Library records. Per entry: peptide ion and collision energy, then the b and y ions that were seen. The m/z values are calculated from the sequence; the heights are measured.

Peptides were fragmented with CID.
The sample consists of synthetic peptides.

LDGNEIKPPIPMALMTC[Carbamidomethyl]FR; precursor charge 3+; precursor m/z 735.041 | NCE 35
- 229.118|2.0 <b2>
- 322.187|5.0 <y2>
- 385.706|1.0 <b7^2>
- 400.183|2.0 <b4>
- 414.199|1.0 <y6^2>
- 449.717|1.0 <y7^2>
- 482.218|26.0 <y3>
- 529.225|5.0 <b5>
- 539.301|4.0 <b10^2>
- 563.764|100.0 <y9^2>
- 583.266|20.0 <y4>
- 587.827|4.0 <b11^2>
- 620.306|2.0 <y10^2>
- 642.309|8.0 <b6>
- 653.347|6.0 <b12^2>
- 668.832|4.0 <y11^2>
- 688.866|17.0 <b13^2>
- 714.306|28.0 <y5>
- 717.359|37.0 <y12^2>
- 745.408|7.0 <b14^2>
- 770.404|4.0 <b7>
- 781.406|24.0 <y13^2>
- 810.928|7.0 <b15^2>
- 827.390|16.0 <y6>
- 837.948|28.0 <y14^2>
- 861.452|10.0 <b16^2>
- 867.457|2.0 <b8>
- 898.427|17.0 <y7>
- 902.470|10.0 <y15^2>
- 941.467|2.0 <b17^2>
- 959.491|1.0 <y16^2>
- 964.510|3.0 <b9>
- 988.002|8.0 <y17^2>
- 1015.001|2.0 <b18^2>
- 1029.468|5.0 <y8>
- 1045.515|4.0 <y18^2>
- 1077.594|43.0 <b10>
- 1126.521|16.0 <y9>

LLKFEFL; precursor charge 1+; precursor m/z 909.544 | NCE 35
- 355.270|4.0 <b3>
- 502.339|22.0 <b4>
- 555.281|2.0 <y4>
- 631.381|45.0 <b5>
- 683.376|26.0 <y5>
- 778.450|100.0 <b6>
- 796.460|5.0 <y6>

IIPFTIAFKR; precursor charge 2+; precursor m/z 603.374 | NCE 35
- 227.175|2.0 <b2>
- 490.290|100.0 <y8^2>
- 521.319|2.0 <y4>
- 546.832|2.0 <y9^2>
- 634.404|1.0 <y5>
- 735.451|3.0 <y6>
- 979.572|13.0 <y8>